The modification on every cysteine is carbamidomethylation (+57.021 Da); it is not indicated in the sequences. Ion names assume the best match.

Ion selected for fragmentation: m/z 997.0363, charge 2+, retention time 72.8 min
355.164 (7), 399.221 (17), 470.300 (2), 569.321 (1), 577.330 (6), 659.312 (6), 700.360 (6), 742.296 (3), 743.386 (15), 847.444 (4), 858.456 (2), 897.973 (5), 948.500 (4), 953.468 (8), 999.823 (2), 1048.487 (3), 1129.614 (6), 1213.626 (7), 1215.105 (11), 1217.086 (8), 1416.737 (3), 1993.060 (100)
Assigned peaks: 577.330 -> y5; 948.500 -> y8 +EEL; 897.973 -> y16²⁺; 399.221 -> b4; 569.321 -> b6 +VA; 1416.737 -> b13; 700.360 -> b13-NH3²⁺; 743.386 -> b14-H2O²⁺; 1993.060 -> prec
Best match: VVEAVANSKFEELSMVLK
Confidence: 0.90
Modified residues: none | Elemental formula: C89H149N21O28S | Calculated mass: 1992.0602 Da | Cleavages seen: 5 of 17 | Protein match: Vitellogenin (LOC115192166, A0A674F724) | Protein positions: 461-478 | Measured neutral mass: 1992.058 Da

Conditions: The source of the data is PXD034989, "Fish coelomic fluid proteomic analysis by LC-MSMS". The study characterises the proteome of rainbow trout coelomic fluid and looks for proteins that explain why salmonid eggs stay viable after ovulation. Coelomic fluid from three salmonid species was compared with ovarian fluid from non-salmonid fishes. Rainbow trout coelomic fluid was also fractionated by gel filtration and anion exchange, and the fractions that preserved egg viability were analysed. Proteins were digested with trypsin. Recorded on timsTOF Pro.